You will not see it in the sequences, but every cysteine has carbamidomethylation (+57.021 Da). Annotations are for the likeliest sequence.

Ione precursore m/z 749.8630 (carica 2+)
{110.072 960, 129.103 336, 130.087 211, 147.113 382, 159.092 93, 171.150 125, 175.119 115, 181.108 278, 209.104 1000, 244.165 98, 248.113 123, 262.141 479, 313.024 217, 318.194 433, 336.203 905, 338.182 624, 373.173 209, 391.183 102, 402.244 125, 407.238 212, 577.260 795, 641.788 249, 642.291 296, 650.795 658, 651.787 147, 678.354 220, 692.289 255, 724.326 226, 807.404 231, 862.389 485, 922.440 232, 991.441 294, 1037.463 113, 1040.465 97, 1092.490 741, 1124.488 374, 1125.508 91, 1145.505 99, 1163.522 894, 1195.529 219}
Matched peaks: 110.07 H immonium, 129.10 y1-H2O, 130.09 y1-NH3, 147.11 y1, 159.09 W immonium, 171.15 a2, 181.11 HA-CO internal, 209.10 HA internal, 262.14 y2, 318.19 b3-H2O, 336.20 b3, 373.17 y3-H2O, 391.18 y3, 407.24 b4, 577.26 y4, 641.79 y11-H2O 2+, 642.29 y11-NH3 2+, 650.80 y11 2+, 692.29 y5, 862.39 y7, 991.44 y8, 1092.49 y9, 1145.51 y10-H2O, 1163.52 y10
Possible peptides: {"VVHATEGLDWEDK": "99%"}
PTMs: none
Theoretical neutral mass: 1497.7100 Da
Error: +1.0 ppm
Matched intensity: 76%
Backbone bonds with an ion: 10 of 12
Protein match: Neurexophilin-2 (NXPH2, O95156)
Location: 25-37
Species: Homo sapiens

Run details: Sample: Homo sapiens. How were the ions fragmented? By HCD.